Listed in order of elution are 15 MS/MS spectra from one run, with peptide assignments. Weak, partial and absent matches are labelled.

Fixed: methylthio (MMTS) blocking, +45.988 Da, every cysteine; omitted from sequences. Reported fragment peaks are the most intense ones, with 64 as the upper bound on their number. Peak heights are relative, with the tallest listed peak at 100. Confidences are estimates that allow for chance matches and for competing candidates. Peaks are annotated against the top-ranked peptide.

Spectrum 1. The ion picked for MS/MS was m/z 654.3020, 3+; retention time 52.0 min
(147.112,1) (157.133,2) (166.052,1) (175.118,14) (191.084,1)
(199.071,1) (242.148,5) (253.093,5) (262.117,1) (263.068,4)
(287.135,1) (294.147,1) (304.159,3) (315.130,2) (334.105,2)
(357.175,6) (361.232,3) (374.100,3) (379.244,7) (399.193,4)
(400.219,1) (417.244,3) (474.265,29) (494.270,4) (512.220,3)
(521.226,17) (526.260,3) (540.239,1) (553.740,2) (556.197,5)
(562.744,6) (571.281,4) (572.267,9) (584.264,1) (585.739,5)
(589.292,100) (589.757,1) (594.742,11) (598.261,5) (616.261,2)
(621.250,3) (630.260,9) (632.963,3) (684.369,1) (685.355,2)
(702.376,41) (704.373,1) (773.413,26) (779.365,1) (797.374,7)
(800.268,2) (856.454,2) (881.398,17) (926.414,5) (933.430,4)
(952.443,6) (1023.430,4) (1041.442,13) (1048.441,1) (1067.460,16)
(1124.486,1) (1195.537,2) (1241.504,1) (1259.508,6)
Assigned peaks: y1 (175.118), y2 (304.159), y3 (417.244), y4 (474.265), y5 (589.292), y6 (702.376), y7 (773.413), b3 (379.244), b4 (494.270), b7 (797.374), b7²⁺ (399.193), b8 (926.414), b9 (1041.442), b9²⁺ (521.226), b10²⁺ (594.742), b11 (1259.508), b11²⁺ (630.260), y2-NH3 (287.135), y3-NH3 (400.219), y5-H2O (571.281), y5-NH3 (572.267), y6-H2O (684.369), y6-NH3 (685.355), y8-CH4SO (856.454), b3-H2O (361.232), b7-H2O (779.365), b9-H2O (1023.430), b9-H2O²⁺ (512.220), b10-CH4SO (1124.486), b10-H2O²⁺ (585.739), b11-H2O (1241.504), b11-H2O²⁺ (621.250), precursor-CH4SO³⁺ (632.963), internal HD (253.093), internal DM[Oxidation] (263.068), internal DM[Oxidation]A (334.105), internal AIN[Deamidated]G (357.175)
First choice: KIHDTSDEDM[Oxidation]AIN[Deamidated]GLER, near certain, 99%
Calculated mass: 1959.8844 Da | Mass error: -0.1 ppm | From protein: Inorganic phosphate transporter PHO84 (PHO84, P25297) | Measured neutral mass: 1959.884 Da | Stretches of unproven order: K1-H3, T5-D7

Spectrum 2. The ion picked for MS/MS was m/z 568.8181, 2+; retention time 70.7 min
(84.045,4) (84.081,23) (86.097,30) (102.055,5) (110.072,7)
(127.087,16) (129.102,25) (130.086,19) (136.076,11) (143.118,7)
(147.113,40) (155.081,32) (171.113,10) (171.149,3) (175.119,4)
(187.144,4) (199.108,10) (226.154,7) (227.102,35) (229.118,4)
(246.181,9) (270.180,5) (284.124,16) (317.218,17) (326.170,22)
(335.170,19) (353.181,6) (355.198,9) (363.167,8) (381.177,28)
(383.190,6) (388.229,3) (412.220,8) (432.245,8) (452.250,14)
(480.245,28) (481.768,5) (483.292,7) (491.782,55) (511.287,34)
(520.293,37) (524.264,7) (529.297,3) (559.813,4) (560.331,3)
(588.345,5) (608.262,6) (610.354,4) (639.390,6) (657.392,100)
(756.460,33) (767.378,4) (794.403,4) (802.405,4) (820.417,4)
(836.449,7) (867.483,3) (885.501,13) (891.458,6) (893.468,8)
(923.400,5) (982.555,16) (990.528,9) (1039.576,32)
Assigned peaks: y1 (147.113), y2 (246.181), y3 (317.218), y4 (432.245), y6 (657.392), y7 (756.460), y8 (885.501), y9 (982.555), y9²⁺ (491.782), y10 (1039.576), y10²⁺ (520.293), b2 (155.081), b4 (381.177), b5 (480.245), b8 (820.417), b9 (891.458), b10 (990.528), y1-H2O (129.102), y1-NH3 (130.086), y10-H2O²⁺ (511.287), b4-H2O (363.167), b8-H2O (802.405), a2 (127.087), a4 (353.181), a5 (452.250), precursor-H2O²⁺ (559.813), internal AV-CO (143.118), internal AV (171.113), internal PE-CO (199.108), internal PK (226.154), internal PE (227.102), internal EV (229.118), internal GPE (284.124), internal PEV (326.170), internal GPEV (383.190), internal PKDA (412.220), imm. E-H2O (84.045), imm. K-NH3 (84.081), imm. E (102.055)
First choice: PGPEVPKDAVK, near certain, 99%
Calculated mass: 1135.6237 Da | Mass error: -1.8 ppm | From protein: 6-phosphogluconate dehydrogenase, decarboxylating 1 (GND1, P38720) | Measured neutral mass: 1135.622 Da | Cleavage: one end was not made by the enzyme | Stretches of unproven order: P6-K7

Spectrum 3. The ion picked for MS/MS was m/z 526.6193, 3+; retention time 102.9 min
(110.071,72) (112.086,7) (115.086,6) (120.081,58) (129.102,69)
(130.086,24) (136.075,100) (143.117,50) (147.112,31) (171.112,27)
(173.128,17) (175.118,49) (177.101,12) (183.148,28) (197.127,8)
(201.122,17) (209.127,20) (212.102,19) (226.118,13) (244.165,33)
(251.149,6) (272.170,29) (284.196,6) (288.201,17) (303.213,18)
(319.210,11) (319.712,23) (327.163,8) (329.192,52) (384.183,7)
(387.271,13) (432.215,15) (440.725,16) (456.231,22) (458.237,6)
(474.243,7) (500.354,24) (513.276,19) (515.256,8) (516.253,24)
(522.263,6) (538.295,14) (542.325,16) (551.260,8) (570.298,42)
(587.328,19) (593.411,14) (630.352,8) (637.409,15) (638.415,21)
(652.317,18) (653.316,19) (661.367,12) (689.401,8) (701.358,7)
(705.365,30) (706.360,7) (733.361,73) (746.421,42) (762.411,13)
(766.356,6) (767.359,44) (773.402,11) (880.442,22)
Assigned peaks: y1 (147.112), y2 (244.165), y5 (542.325), y6 (689.401), y7 (746.421), b4 (513.276), b5 (570.298), b6 (733.361), y1-H2O (129.102), y1-NH3 (130.086), a6 (705.365), imm. R-NH3 (112.086), imm. F (120.081), imm. Y (136.075)
First choice: RQIN[Deamidated]GYVGFANLPK, very likely, 95%
Calculated mass: 1576.8362 Da | Mass error: -0.1 ppm | From protein: Cell division control protein 3 (CDC3, P32457) | Measured neutral mass: 1576.836 Da | Stretches of unproven order: R1-N4, A10-L12

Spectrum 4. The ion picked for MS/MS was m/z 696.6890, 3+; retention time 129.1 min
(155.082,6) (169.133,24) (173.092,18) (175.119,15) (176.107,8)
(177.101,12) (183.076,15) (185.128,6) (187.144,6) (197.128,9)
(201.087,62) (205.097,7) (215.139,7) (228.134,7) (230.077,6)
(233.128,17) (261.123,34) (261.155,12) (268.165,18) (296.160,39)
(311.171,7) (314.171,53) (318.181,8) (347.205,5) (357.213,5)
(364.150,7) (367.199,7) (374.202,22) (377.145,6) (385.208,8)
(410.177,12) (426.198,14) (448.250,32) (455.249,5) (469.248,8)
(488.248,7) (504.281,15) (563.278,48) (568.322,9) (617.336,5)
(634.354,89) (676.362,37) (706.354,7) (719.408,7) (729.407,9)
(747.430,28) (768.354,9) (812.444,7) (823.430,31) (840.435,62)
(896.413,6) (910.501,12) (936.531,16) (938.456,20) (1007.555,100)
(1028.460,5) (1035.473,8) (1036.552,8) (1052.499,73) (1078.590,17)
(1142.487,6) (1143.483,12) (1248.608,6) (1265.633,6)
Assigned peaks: y1 (175.119), y3 (347.205), y4 (448.250), y5 (563.278), y6 (676.362), y7 (823.430), y8 (938.456), y9 (1052.499), b2 (205.097), b3 (318.181), b5 (568.322), b8 (840.435), b9²⁺ (469.248), b10 (1036.552), b12 (1265.633), y9-NH3 (1035.473), a2 (177.101), a8 (812.444), internal PVN (311.171), internal NDF (377.145), internal HSGQ (410.177), internal PVND (426.198)
First choice: GFLIHSGQPVNDFIDTATR, near certain, 99%
Calculated mass: 2087.0436 Da | Mass error: +0.8 ppm | From protein: Small ribosomal subunit protein uS3 (RPS3, P05750) | Measured neutral mass: 2087.045 Da | Cleavage: one end was not made by the enzyme | Stretches of unproven order: G1-F2, I4-H5, S6-Q8, A17-T18

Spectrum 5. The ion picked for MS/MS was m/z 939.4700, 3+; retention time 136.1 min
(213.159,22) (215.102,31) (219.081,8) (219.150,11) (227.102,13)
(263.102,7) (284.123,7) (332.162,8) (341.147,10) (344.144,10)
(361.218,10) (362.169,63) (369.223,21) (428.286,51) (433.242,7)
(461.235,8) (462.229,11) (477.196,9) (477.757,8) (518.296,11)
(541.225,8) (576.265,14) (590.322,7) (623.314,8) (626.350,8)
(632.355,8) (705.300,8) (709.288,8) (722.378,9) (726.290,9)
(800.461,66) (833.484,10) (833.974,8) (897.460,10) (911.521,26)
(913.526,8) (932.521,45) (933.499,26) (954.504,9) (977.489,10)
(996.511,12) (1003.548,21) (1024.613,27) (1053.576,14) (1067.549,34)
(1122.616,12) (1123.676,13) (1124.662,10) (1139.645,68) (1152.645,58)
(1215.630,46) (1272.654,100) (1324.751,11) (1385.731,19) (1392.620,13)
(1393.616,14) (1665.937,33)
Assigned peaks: y4 (462.229), y5 (590.322), y7 (800.461), y10 (1139.645), b2 (215.102), b3 (362.169), b4 (461.235), b5 (576.265), y10-NH3 (1122.616), a4 (433.242), internal DVE (344.144), internal DFVD (477.196), internal PEENA (541.225)
First choice: VDFVDVEFPEENAGQPEIPLKSNNK picked at isotope +1, very likely, 85%
Calculated mass: 2814.3712 Da | From protein: Glutamine--fructose-6-phosphate aminotransferase [isomerizing] (GFA1, P14742) | Measured neutral mass: 2815.388 Da (M+1 peak) | Stretches of unproven order: V1-D2, V6-Q15, P16-I18, P19-L20, S22-K25

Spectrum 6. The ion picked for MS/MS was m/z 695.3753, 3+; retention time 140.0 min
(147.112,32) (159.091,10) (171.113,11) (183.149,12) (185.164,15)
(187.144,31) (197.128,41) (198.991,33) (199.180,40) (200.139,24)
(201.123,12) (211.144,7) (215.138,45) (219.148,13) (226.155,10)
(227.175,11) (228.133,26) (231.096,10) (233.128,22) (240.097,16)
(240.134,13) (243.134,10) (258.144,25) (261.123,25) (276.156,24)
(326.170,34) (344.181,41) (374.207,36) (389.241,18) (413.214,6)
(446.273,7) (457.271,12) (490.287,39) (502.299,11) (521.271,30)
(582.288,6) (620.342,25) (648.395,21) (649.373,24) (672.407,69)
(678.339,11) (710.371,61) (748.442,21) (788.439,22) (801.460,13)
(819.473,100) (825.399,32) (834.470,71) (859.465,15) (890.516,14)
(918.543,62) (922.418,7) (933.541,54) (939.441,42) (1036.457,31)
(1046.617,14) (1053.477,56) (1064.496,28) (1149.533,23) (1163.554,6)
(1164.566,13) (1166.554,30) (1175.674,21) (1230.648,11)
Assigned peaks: y1 (147.112), y2 (276.156), y3 (389.241), y4 (490.287), y6 (710.371), y7 (825.399), y8 (939.441), y9 (1053.477), b2 (171.113), b6 (672.407), b7 (819.473), b8 (918.543), y2-H2O (258.144), y8-NH3 (922.418), y9-NH3 (1036.457), y10-NH3 (1149.533), b7-H2O (801.460), internal TI-CO (187.144), internal TI-H2O (197.128), internal LN-CO (200.139), internal TI (215.138), internal KP (226.155), internal LN (228.133), internal PY-CO (233.128), internal IE (243.134), internal PY (261.123), internal TIE-H2O (326.170), internal TIE (344.181), internal PYL (374.207), internal LKPY (502.299), internal PYLFV (620.342)
First choice: GLKPYLFVLNNDGYTIEK, near certain, 99%
Calculated mass: 2083.0990 Da | Mass error: +2.4 ppm | Measured neutral mass: 2083.104 Da | Cleavage: one end was not made by the enzyme | Stretches of unproven order: G1-L2, K3-L6, G13-Y14

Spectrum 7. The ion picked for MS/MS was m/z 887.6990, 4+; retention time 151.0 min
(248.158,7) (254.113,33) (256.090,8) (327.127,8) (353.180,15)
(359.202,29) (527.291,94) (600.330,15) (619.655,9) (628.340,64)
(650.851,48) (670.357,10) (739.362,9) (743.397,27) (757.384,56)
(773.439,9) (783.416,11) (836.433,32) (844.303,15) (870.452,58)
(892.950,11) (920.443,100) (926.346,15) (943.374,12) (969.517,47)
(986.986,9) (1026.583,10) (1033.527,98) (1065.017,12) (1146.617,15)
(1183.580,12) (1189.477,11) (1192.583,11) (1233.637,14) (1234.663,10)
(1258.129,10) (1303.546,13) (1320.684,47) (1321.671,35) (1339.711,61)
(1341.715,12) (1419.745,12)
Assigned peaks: y3 (359.202), y5 (527.291), y6 (628.340), y7 (757.384), y8 (920.443), y9 (1033.527), y10 (1146.617), y11 (1233.637), y12 (1320.684), y13 (1419.745), b7 (773.439), b11²⁺ (600.330), b12²⁺ (650.851), b16²⁺ (892.950), b20²⁺ (1065.017), b24²⁺ (1258.129), y7-H2O (739.362), b23-H2O²⁺ (1192.583), internal PAPS (353.180)
First choice: HATRPPLPTLDTPSWNAN[Deamidated]SAVSSIIYETPAPSR, long shot, 35%; else HATRPPLPTLDTPSWN[Deamidated]ANSAVSSIIYETPAPSR, long shot, 5%
The fragments leave the site open.
Measured neutral mass: 3546.767 Da

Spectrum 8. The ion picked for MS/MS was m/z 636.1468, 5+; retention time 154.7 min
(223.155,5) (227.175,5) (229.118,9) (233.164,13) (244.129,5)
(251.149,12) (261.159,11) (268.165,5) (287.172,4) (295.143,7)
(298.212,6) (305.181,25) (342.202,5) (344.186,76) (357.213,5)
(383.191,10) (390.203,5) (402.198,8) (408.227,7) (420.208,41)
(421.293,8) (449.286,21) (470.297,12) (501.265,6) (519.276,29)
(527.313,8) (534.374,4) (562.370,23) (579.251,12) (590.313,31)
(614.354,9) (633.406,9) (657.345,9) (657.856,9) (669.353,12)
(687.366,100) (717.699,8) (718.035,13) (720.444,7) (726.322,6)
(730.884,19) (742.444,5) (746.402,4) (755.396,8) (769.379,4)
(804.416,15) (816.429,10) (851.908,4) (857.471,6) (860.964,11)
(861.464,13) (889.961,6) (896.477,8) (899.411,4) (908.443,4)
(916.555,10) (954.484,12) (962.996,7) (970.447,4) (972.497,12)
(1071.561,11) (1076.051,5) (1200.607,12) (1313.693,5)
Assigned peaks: y3 (305.181), y4 (420.208), y5 (519.276), y6 (590.313), y7 (687.366), y7²⁺ (344.186), b4 (449.286), b5 (562.370), b6 (633.406), b7 (720.444), b9 (916.555), b10²⁺ (527.313), b15²⁺ (816.429), b16²⁺ (889.961), b17²⁺ (954.484), b19²⁺ (1076.051), b19³⁺ (717.699), b20³⁺ (755.396), y3-H2O (287.172), y4-H2O (402.198), y5-H2O (501.265), y7-H2O (669.353), a4 (421.293), a5 (534.374), internal LH-CO (223.155), internal LL (227.175), internal DL (229.118), internal KD (244.129), internal LH (251.149), internal PAV (268.165), internal DLL (342.202), internal KDL (357.213), internal PAVN[Deamidated] (383.191), internal KDLL (470.297), b19³⁺+i (718.035)
First choice: VVLHIASPVHFNTTDFEKDLLIPAVN[Deamidated]GTK, near certain, 98%
Calculated mass: 3175.6918 Da | Mass error: +1.8 ppm | From protein: Putative uncharacterized oxidoreductase YGL039W (YGL039W, P53183) | Measured neutral mass: 3175.698 Da | Stretches of unproven order: V1-H4, P8-V9, F11-D15, K18-D19, G27-K29

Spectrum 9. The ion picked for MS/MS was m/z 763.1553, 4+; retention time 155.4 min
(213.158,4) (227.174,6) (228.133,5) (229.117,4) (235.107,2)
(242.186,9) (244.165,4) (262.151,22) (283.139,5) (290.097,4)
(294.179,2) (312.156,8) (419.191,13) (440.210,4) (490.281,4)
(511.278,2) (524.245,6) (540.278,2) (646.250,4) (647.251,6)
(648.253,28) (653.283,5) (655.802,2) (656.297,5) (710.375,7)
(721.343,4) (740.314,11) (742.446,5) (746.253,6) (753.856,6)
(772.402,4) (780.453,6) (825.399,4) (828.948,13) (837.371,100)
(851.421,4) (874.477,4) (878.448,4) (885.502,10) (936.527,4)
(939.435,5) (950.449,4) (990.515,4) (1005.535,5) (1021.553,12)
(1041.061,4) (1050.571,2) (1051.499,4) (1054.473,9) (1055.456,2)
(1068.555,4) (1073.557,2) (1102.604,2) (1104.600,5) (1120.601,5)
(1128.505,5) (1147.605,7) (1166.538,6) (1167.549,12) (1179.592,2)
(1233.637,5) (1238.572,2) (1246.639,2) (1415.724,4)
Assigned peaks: y2 (262.151), y4 (524.245), y5 (653.283), y6 (740.314), y7 (837.371), y7²⁺ (419.191), y8 (950.449), y9 (1051.499), y10 (1166.538), y15²⁺ (878.448), b2 (242.186), b7 (780.453), b14²⁺ (772.402), b15²⁺ (828.948), b16²⁺ (885.502), b19-H2O²⁺ (1041.061), internal LV (213.158), internal LI (227.174), internal DL (229.117), internal PNDL (440.210), y10+i (1167.549)
First choice: LKPNDLVGVNKDSYLILDTLPSEFDSR picked at isotope +1, near certain, 99%
Calculated mass: 3047.5815 Da | From protein: 26S proteasome regulatory subunit 6A (RPT5, P33297) | Measured neutral mass: 3048.592 Da (M+1 peak) | Stretches of unproven order: L1-K2, P3-V7, G8-D12, S13-Y14, F24-D25, S26-R27

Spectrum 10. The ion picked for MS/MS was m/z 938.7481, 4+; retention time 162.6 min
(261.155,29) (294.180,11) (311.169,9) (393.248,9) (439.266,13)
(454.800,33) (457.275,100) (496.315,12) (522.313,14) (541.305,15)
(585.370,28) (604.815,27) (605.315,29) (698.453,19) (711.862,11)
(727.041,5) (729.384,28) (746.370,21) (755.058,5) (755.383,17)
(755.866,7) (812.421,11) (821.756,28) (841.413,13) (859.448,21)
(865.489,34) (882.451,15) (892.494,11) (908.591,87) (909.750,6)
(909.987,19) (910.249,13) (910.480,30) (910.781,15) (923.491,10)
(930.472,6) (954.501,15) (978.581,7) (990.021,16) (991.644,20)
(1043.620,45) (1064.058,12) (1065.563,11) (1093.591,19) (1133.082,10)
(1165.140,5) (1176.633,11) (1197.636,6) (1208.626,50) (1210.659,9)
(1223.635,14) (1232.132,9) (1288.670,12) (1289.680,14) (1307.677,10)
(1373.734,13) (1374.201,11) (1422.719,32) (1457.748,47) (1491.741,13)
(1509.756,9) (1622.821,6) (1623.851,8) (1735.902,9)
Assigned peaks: y2 (261.155), y4 (457.275), y5 (585.370), y6 (698.453), y8 (908.591), y8²⁺ (454.800), y10 (1176.633), y18²⁺ (1065.563), b5 (541.305), b8 (865.489), b9 (978.581), b10 (1093.591), b11 (1208.626), b11²⁺ (604.815), b12 (1307.677), b13 (1422.719), b13²⁺ (711.862), b14 (1509.756), b14²⁺ (755.383), b15 (1622.821), b16 (1735.902), b18²⁺ (990.021), b20³⁺ (755.058), b22²⁺ (1232.132), b22³⁺ (821.756), b23²⁺ (1288.670), b23³⁺ (859.448), y4-H2O (439.266), y9-H3PO4²⁺ (496.315), b6-NH3²⁺ (311.169), b12-H2O (1289.680), b14-H2O (1491.741), b14-H2O²⁺ (746.370), b17-H2O²⁺ (923.491), b11²⁺+i (605.315)
First choice: LGDVRPLNIDDVDSIIKDFHAELST[Phospho]PLLKPVNK, very likely, 90%; else LGDVRPLNIDDVDSIIKDFHAELS[Phospho]TPLLKPVNK, long shot, 10%
The fragments leave the site open.
Calculated mass: 3750.9597 Da | Mass error: +0.9 ppm | From protein: Homocitrate synthase, mitochondrial (LYS21, Q12122) | Measured neutral mass: 3750.963 Da | Stretches of unproven order: L1-R5, P6-N8, K17-D18, F19-H20, A21-E22, S24-T25, P26-L27, P30-V31, N32-K33

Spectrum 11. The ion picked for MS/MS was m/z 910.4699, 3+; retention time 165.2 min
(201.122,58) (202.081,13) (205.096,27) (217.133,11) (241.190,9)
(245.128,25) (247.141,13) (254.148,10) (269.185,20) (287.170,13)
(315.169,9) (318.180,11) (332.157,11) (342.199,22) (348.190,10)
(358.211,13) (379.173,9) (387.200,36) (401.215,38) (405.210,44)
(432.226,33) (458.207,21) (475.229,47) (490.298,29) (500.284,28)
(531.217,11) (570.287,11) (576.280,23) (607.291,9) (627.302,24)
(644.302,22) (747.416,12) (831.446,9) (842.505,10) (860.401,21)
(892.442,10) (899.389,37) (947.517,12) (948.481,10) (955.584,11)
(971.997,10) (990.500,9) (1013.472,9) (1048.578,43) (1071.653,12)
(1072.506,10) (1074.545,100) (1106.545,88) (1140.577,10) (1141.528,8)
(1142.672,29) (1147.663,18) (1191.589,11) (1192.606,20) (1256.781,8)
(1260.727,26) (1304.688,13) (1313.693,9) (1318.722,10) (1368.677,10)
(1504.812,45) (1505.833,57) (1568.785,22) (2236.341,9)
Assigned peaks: y3 (379.173), y7 (899.389), y11 (1368.677), y13 (1568.785), y16²⁺ (971.997), y19²⁺ (1106.545), y21²⁺ (1191.589), b2 (201.122), b3 (348.190), b4 (405.210), y19-CH4SO²⁺ (1074.545), b4-H2O (387.200), b5-H2O (500.284), internal FGL (318.180), internal LLD (342.199), internal PGDFN (531.217), internal PGDFNL (644.302)
First choice: TVFGLPGDFNLSLLDKIYEVEGM[Oxidation]R, very likely, 90%
Calculated mass: 2728.3782 Da | Mass error: +3.5 ppm | From protein: Pyruvate decarboxylase isozyme 1 (PDC1, P06169) | Measured neutral mass: 2728.388 Da | Cleavage: one end was not made by the enzyme | Stretches of unproven order: T1-V2, P6-D8, F9-L11, S12-L13, L14-I17, Y18-E21, G22-R24

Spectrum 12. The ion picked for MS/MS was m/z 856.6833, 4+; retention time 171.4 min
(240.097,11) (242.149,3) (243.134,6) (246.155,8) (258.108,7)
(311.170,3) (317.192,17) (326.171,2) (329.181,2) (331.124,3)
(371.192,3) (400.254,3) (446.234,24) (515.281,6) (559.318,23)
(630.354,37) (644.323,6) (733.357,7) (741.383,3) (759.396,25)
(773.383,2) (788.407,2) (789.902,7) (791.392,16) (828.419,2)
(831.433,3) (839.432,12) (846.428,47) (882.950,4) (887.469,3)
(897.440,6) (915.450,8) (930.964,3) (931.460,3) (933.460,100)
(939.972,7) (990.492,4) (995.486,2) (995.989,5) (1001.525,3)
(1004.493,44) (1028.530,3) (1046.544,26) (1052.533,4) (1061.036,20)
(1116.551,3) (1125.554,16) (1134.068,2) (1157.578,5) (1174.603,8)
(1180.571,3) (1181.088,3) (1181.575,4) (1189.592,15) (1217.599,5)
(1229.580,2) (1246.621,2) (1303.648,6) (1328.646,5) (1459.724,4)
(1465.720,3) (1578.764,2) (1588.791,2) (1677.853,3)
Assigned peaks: y9 (933.460), y10 (1046.544), y12 (1217.599), y15²⁺ (791.392), b12 (1465.720), b12²⁺ (733.357), b13 (1578.764), b13²⁺ (789.902), b19³⁺ (773.383), y9-H2O (915.450), y10-H2O (1028.530), y16-H2O (1677.853), y16-H2O²⁺ (839.432), y22-NH3²⁺ (1229.580)
First choice: DYQIKGLQWM[Oxidation]VSLFNNHLNGILADEMGLGK picked at isotope +3, long shot, 35%
Measured neutral mass: 3422.704 Da (M+3 peak)

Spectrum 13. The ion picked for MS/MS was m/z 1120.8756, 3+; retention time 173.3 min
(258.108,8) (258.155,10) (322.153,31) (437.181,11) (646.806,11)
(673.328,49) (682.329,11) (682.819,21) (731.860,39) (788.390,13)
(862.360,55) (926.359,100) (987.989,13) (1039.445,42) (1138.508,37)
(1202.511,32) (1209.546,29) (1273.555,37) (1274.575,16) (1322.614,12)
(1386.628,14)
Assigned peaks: y2 (322.153), y3 (437.181), y7 (926.359), y8 (1039.445), y9 (1202.511), y10 (1273.555), y11 (1386.628), y2-CH4SO (258.155), y9-CH4SO (1138.508), y10-CH4SO (1209.546), internal EQ (258.108)
First choice: YPINAVTTMAETAVIAEQAIAYLPNYDDM[Oxidation]R, toss-up, 60%
Measured neutral mass: 3359.605 Da

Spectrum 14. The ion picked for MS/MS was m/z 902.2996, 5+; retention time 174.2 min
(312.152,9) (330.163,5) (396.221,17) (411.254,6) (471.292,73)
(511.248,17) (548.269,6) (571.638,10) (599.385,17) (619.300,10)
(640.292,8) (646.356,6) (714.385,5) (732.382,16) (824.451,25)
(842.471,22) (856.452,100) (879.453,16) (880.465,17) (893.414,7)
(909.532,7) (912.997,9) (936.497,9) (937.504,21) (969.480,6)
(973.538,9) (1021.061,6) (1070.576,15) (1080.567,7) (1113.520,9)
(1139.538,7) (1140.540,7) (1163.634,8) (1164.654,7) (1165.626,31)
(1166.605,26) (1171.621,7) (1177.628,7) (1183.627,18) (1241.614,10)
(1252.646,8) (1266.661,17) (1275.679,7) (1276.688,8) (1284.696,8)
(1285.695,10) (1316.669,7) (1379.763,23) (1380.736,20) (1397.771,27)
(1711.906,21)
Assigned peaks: y4 (471.292), y5 (599.385), y8 (973.538), y11 (1316.669), y15 (1711.906), y15²⁺ (856.452), y16²⁺ (912.997), b11 (1284.696), b12 (1397.771), y15-CH4SO²⁺ (824.451), b4-H2O (411.254), b11-H2O (1266.661), b12-H2O (1379.763), b22-H2O²⁺ (1275.679), internal IDT-H2O (312.152), internal IDT (330.163), internal PGLQ (396.221), internal PGLQD (511.248), internal PGLQDE (640.292), b11+i (1285.695)
First choice: ITTIEEIFLHSLPVKEFQIIDTLLPGLQDEVM[Oxidation]NIKPVQK picked at isotope +2, toss-up, 60%
Measured neutral mass: 4506.462 Da (M+2 peak)

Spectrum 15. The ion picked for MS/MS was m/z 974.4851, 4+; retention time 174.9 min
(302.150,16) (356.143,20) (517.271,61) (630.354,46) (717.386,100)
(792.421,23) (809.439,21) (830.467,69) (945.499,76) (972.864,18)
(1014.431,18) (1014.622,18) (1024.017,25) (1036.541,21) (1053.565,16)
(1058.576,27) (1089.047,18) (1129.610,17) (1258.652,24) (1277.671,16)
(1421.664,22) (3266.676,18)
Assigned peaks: y4 (517.271), y5 (630.354), y6 (717.386), y7 (830.467), y8 (945.499), y9 (1058.576), y10 (1129.610), y11 (1258.652), y18²⁺ (1024.017), b8 (809.439), b10 (1053.565), b8-NH3 (792.421), b10-NH3 (1036.541), internal PEE (356.143)
First choice: LSNPVLNAPFPEEYFEGLTEEMKEALDLSIENVR picked at isotope +1, very likely, 90%
Calculated mass: 3892.9081 Da | From protein: Histidine biosynthesis trifunctional protein (HIS4, P00815) | Measured neutral mass: 3893.911 Da (M+1 peak) | Stretches of unproven order: L1-A8, P9-F10, P11-E16, G17-K23, E31-R34

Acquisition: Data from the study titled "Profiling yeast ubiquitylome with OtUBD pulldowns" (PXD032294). Organism: Saccharomyces cerevisiae. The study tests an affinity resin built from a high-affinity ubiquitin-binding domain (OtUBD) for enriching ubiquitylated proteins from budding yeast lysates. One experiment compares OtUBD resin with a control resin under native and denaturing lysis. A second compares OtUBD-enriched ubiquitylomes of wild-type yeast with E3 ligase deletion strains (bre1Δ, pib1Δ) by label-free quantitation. The sample: material: whole cell lysate, affinity pulldown eluate; medium: YPD; time: mid-exponential phase. The proteins underwent trypsin digestion. Instrument for these spectra: Q Exactive.